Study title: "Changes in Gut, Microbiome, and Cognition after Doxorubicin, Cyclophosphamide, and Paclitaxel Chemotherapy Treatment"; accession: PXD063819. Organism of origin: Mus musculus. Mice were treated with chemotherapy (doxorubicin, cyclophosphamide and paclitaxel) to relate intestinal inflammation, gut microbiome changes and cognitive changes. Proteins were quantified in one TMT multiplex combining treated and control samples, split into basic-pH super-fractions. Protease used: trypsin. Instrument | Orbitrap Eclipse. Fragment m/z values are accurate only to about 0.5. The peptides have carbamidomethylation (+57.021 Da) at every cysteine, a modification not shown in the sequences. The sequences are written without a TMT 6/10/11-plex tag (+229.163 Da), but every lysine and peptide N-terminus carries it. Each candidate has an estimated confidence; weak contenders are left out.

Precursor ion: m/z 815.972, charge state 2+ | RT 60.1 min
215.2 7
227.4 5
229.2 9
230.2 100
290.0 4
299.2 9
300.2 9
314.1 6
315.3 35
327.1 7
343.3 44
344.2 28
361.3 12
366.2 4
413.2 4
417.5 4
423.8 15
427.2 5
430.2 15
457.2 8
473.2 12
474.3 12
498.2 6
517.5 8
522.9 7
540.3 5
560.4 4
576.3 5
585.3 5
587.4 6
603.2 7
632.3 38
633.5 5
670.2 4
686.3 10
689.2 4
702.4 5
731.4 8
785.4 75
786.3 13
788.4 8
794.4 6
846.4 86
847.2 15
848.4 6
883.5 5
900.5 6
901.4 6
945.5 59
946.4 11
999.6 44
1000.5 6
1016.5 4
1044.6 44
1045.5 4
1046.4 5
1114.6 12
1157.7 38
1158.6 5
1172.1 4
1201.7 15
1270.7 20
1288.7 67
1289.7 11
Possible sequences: {"ISSDVDVVLLWR": 0.99}
Modified residues: only the fixed ones
Chemical formula: C72[13C]4H124N17[15N]O21
Explained intensity: 70%
Backbone bonds with an ion: 10 of 11
Source protein: Microsomal triglyceride transfer protein large subunit (Mttp, O08601)
Observed mass: 1629.929 Da
Residues whose order the peaks leave open: W11-R12
Fragment matches: y2 = 361.3 | y3 = 474.3 | y4 = 587.4 | y5 = 686.3 | y6 = 785.4 | y7 = 900.5 | y8 = 999.6 | y9 = 1114.6 | y10 = 1201.7 | y11 = 1288.7 | b1 = 343.3 | b2 = 430.2 | b4 = 632.3 | b5 = 731.4 | b6 = 846.4 | b7 = 945.5 | b8 = 1044.6 | b9 = 1157.7 | b10 = 1270.7 | y3-NH3 = 457.2 | y7-NH3 = 883.5 | a1 = 315.3 | a8 = 1016.5 | b4 isotope = 633.5 | y6 isotope = 786.3 | b6 isotope = 847.2 | b7 isotope = 946.4 | y8 isotope = 1000.5 | b8 isotope = 1045.5 | b9 isotope = 1158.6 | y11 isotope = 1289.7